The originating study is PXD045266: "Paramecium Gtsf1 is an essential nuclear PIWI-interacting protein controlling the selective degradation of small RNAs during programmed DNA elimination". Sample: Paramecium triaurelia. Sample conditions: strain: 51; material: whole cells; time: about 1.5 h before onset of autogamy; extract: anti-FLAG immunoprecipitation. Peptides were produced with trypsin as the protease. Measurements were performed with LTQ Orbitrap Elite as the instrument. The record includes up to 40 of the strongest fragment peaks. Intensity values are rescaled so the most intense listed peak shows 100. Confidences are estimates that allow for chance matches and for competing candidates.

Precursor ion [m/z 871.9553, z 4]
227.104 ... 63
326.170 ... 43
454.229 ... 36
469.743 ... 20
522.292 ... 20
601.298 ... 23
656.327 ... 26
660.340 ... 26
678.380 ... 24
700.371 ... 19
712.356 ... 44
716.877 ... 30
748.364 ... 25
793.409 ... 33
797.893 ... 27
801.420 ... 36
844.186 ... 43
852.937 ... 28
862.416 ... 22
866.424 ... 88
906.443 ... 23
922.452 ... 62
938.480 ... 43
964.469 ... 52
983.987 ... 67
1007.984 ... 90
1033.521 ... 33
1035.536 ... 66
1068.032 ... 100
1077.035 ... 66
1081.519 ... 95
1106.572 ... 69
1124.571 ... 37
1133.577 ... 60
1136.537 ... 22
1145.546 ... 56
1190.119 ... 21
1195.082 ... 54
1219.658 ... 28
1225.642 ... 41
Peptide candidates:
1. AKHEEHVLIFDLGGGTFDVSLLAIEDGVFEVK | 0.90
Modifications: none | Molecular formula: C160H246N38O49 | Mass error: -0.1 ppm | Order not shown by the fragments: A1-D11, G13-T16, F17-D18, G27-V28, F29-K32
Annotated peaks: y4 (522.292) | b18³⁺ (656.327) | b11²⁺ (660.340) | y6 (678.380) | b12²⁺ (716.877) | y7 (793.409) | b16²⁺ (852.937) | y8 (922.452) | b18²⁺ (983.987) | b19²⁺ (1033.521) | y9 (1035.536) | b20-H2O²⁺ (1068.032) | b20²⁺ (1077.035) | y10 (1106.572) | b21-H2O²⁺ (1124.571) | b21²⁺ (1133.577) | b22²⁺ (1190.119) | y11 (1219.658) | b23²⁺ (1225.642)